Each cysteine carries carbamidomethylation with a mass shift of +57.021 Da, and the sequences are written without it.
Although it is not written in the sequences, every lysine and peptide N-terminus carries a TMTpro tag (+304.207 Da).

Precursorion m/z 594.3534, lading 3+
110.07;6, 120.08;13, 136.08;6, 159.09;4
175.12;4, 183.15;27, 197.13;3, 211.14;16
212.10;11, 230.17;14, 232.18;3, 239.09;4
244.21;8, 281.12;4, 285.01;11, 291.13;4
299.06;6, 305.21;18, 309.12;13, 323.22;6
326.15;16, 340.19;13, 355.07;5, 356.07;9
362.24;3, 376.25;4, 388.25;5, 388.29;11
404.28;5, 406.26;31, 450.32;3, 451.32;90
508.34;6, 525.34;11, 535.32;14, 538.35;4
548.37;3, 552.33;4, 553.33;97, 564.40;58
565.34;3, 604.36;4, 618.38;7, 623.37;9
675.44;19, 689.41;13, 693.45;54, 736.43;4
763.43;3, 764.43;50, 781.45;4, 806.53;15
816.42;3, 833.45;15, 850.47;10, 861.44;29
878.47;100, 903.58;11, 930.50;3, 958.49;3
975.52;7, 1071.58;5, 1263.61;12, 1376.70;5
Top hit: TFPNNPLELK
How sure: firm, 99%
Elemental formula: C70[13C]14H135N15[15N]4O22
Precursor mass error: +0.2 ppm
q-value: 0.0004
Peak annotations:
120.08: immonium F
183.15: int(PL-CO)
211.14: int(PL)
212.10: int(PN)
305.21: cleaved tag
326.15: int(PNN)
340.19: int(PLE)
406.26: b1
451.32: y1
525.34: a2
535.32: b2-H2O
553.33: b2
564.40: y2
675.44: y3-H2O
693.45: y3
736.43: a4
764.43: b4
806.53: y4
850.47: a5
861.44: b5-NH3
878.47: b5
903.58: y5
958.49: b6-NH3
975.52: b6
1071.58: b7-NH3

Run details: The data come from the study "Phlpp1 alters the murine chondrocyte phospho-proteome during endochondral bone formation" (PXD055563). Sample species: Mus musculus. Conditions of this sample: material: chondrocytes; extract: total protein (unenriched); fraction: 01. enzyme=trypsin. Acquired on Orbitrap Fusion Lumos.